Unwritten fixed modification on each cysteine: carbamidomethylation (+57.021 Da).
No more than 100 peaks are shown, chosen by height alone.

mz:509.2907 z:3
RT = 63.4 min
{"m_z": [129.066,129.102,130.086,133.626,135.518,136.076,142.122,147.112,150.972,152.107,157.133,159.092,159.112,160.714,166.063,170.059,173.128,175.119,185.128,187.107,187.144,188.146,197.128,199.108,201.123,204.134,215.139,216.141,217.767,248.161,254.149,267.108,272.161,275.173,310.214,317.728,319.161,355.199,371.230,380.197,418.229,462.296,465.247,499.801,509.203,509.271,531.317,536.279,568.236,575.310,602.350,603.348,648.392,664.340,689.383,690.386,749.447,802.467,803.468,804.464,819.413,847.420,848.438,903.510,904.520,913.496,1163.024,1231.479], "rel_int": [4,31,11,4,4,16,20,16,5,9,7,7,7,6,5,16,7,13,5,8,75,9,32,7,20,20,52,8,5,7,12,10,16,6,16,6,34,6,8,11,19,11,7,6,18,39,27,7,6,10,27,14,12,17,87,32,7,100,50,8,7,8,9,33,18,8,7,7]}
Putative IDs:
1) DVHLAQLTSVTLTK [90%]
Mods: none; Monoisotopic mass: 1524.8512 Da; Error: -0.6 ppm; Matched intensity: 14%; Bond coverage: 8 of 13; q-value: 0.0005; From protein: Intermembrane lipid transfer protein VPS13A (Vps13a, Q5H8C4); Protein positions: 608-621; Residues the ladder does not order: D1-L4, S9-V10, T11-L12
Fragment matches: 129.10 y1-H2O, 531.32 y10 2+, 664.34 b6, 147.11 y1, 648.39 y6, 462.30 y4, 130.09 y1-NH3, 187.11 a2, 536.28 b5, 749.45 y7, 465.25 b4, 248.16 y2
Another precursor seems to contribute: LTLSALVDGK (2+), giving 204.13 y2, 215.14 b2, 319.16 y3, 418.23 y4, 602.35 y6, 689.38 y7, 802.47 y8

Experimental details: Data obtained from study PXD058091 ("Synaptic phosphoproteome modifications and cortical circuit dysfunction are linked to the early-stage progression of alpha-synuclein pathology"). Origin (species): Mus musculus. The sample: strain: C57; material: sensorimotor cortex homogenate; treatment: alpha-synuclein preformed fibrils; time: 3 months post-injection; extract: phosphopeptide enrichment (PolyMAC). enzyme=trypsin. Instrument: Orbitrap Fusion Lumos, HCD.